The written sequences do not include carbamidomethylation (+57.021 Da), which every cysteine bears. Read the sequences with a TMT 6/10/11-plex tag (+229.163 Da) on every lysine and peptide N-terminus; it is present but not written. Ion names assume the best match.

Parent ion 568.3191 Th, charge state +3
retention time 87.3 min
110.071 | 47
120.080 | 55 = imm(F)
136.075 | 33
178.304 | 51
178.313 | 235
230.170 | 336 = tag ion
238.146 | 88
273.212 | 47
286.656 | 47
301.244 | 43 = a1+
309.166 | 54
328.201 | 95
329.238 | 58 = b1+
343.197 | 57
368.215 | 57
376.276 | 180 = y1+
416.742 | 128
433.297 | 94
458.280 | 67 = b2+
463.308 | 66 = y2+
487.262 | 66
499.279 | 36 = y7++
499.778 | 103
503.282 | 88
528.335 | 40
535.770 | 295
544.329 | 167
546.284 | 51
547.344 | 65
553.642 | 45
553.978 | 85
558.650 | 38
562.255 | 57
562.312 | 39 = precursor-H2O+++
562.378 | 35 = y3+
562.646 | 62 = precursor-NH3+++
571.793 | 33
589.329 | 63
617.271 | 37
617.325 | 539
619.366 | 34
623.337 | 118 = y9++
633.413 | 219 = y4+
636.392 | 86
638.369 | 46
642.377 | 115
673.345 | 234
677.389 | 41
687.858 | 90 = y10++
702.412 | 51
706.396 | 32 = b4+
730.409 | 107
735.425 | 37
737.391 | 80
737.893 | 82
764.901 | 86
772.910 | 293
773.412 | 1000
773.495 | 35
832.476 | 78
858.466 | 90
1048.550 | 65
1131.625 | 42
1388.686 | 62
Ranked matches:
1. VETFVQDAVSK plus a sodium ion in place of a proton (+21.982 Da), site not determined (0.90)

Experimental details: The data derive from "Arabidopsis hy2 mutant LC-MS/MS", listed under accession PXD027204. The sample derives from Arabidopsis thaliana. The sample: strain: Col-4; material: seedlings; genotype: wild type; medium: half-strength Murashige and Skoog, 1% sucrose, agar; fraction: 5. The digesting enzyme was trypsin. Spectra from Orbitrap Fusion Lumos, fragmentation method HCD.